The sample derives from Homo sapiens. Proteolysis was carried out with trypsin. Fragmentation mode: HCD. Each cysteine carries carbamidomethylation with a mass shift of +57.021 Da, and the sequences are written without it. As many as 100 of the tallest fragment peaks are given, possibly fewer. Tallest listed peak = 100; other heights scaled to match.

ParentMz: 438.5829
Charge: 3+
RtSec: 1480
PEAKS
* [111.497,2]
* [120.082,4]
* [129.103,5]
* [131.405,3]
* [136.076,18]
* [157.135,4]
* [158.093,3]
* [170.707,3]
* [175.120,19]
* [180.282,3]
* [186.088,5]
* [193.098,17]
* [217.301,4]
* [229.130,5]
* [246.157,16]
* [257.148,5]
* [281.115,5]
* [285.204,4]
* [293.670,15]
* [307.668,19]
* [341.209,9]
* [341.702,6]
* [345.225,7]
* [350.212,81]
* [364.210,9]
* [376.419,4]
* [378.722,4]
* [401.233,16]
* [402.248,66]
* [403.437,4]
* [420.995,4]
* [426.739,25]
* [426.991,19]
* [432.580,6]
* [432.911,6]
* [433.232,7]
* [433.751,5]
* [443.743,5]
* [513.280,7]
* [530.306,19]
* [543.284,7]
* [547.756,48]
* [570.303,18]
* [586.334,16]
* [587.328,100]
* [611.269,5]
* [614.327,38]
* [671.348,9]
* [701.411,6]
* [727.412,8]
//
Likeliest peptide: RKQ[Deamidated]EALGQGVAR - 0.99
Formula: C54H96N20O18; Theoretical neutral mass: 1312.7211 Da; Precursor mass error: +4.4 ppm; Explained intensity: 49%; Protein match: Prickle-like protein 4 (PRICKLE4, Q2TBC4); Location: 62-73; Order taken from the database: R1-K2, Q3-A5
Fragment assignments: 587.328 is y6 | 402.248 is y4 | 614.327 is b5 | 175.120 is y1 | 530.306 is y5 | 307.668 is b5++ | 586.334 is a5 | 246.157 is y2 | 364.210 is b6++ | 727.412 is b6 | 513.280 is y5-NH3 | 345.225 is y3 | 432.911 is precursor-NH3+++ | 432.580 is precursor-H2O+++ | 229.130 is y2-NH3 | 186.088 is int GQ | 285.204 is b2 | 158.093 is y1-NH3